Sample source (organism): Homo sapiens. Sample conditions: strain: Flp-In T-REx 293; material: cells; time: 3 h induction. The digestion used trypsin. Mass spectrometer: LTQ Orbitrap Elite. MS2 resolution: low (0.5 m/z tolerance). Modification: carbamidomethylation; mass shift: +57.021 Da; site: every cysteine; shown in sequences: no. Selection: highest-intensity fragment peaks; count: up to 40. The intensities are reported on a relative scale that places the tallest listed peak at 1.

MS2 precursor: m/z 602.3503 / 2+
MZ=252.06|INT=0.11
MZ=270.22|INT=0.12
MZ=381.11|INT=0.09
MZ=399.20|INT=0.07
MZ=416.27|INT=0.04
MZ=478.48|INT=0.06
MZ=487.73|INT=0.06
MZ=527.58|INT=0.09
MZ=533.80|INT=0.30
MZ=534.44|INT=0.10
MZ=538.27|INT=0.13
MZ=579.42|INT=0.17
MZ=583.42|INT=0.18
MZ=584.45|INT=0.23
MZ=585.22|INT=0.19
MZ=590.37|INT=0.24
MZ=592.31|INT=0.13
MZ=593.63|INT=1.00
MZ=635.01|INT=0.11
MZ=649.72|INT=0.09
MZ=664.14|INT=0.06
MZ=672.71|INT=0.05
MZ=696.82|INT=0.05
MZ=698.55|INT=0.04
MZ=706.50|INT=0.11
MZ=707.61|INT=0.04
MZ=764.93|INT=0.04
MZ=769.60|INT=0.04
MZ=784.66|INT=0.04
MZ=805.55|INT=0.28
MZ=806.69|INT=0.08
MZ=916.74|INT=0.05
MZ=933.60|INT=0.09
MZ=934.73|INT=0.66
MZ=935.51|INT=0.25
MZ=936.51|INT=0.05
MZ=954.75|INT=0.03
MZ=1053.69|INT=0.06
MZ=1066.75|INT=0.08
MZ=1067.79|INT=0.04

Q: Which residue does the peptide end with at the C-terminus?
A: Lysine, K.

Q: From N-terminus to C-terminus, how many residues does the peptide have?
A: Residue count: 11.

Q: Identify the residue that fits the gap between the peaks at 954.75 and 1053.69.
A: gap=98.94; residue=valine (V); residue mass=99.07

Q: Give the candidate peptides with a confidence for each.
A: HK(+4.03)EVEAAQGVK(+4.03)
Confidence: 0.99

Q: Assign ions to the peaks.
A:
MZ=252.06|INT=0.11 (?)
MZ=270.22|INT=0.12 (b2)
MZ=381.11|INT=0.09 (?)
MZ=399.20|INT=0.07 (b3)
MZ=416.27|INT=0.04 (?)
MZ=478.48|INT=0.06 (?)
MZ=487.73|INT=0.06 (?)
MZ=527.58|INT=0.09 (b10 2+)
MZ=533.80|INT=0.30 (y10 2+)
MZ=534.44|INT=0.10 (?)
MZ=538.27|INT=0.13 (?)
MZ=579.42|INT=0.17 (?)
MZ=583.42|INT=0.18 (?)
MZ=584.45|INT=0.23 (?)
MZ=585.22|INT=0.19 (?)
MZ=590.37|INT=0.24 (?)
MZ=592.31|INT=0.13 (?)
MZ=593.63|INT=1.00 (parent-H2O 2+)
MZ=635.01|INT=0.11 (?)
MZ=649.72|INT=0.09 (?)
MZ=664.14|INT=0.06 (?)
MZ=672.71|INT=0.05 (?)
MZ=696.82|INT=0.05 (?)
MZ=698.55|INT=0.04 (b6)
MZ=706.50|INT=0.11 (y7)
MZ=707.61|INT=0.04 (y7 M+1)
MZ=764.93|INT=0.04 (?)
MZ=769.60|INT=0.04 (b7)
MZ=784.66|INT=0.04 (?)
MZ=805.55|INT=0.28 (y8)
MZ=806.69|INT=0.08 (y8 M+1)
MZ=916.74|INT=0.05 (?)
MZ=933.60|INT=0.09 (?)
MZ=934.73|INT=0.66 (y9)
MZ=935.51|INT=0.25 (?)
MZ=936.51|INT=0.05 (?)
MZ=954.75|INT=0.03 (b9)
MZ=1053.69|INT=0.06 (b10)
MZ=1066.75|INT=0.08 (y10)
MZ=1067.79|INT=0.04 (y10 M+1)

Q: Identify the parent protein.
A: Eukaryotic translation initiation factor 5B (EIF5B, O60841), residues 922 to 932.

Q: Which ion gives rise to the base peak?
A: m/z 593.63 is labelled parent-H2O 2+, which refers to the whole peptide after loss of water.

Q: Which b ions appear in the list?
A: b2, b3, b6, b7, b9 and b10.